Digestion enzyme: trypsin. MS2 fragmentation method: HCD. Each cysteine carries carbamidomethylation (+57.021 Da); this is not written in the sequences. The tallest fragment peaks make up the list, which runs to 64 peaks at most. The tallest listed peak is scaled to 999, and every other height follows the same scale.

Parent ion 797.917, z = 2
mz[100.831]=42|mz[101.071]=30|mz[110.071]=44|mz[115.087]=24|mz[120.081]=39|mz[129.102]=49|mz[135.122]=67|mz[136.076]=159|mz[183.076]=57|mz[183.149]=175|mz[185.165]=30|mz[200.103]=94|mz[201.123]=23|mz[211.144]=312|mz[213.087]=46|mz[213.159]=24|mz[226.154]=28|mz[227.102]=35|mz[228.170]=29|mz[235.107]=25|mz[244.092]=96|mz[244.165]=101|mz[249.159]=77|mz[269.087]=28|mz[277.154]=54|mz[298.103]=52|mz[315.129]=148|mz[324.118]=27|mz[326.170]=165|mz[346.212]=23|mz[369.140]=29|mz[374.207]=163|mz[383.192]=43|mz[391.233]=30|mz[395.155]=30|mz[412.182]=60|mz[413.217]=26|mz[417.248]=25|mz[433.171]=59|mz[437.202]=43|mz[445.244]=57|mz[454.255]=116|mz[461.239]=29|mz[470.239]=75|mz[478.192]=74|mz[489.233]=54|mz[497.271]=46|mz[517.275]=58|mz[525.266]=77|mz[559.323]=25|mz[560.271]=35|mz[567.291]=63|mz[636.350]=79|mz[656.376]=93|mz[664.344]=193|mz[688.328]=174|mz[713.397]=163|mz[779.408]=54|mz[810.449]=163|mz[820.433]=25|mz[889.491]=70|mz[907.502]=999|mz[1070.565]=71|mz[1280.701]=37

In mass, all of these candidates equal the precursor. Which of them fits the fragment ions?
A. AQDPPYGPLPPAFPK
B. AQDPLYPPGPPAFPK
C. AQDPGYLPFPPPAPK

Best fit: B

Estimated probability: 99%
Fragment ions:
mz,ion
101.071,immonium Q
120.081,immonium F
129.102,y1-H2O
136.076,immonium Y
183.076,b2-NH3
183.149,int(PL-CO)
200.103,b2
211.144,int(PL)
213.087,int(DP)
226.154,y2-H2O
244.092,int(QD)
244.165,y2
249.159,int(LY-CO)
277.154,int(LY)
298.103,b3-NH3
315.129,b3
326.170,int(DPL)
374.207,y3-NH3
391.233,y3
395.155,b4-NH3
412.182,b4
413.217,int(PPAF)
445.244,y4-NH3
454.255,y9++
489.233,int(DPLY)
497.271,a5
517.275,int(PPGPPA)
525.266,b5
559.323,y5
567.291,int(PGPPAF)
656.376,y6
688.328,b6
713.397,y7
810.449,y8
907.502,y9
1070.565,y10
1280.701,y12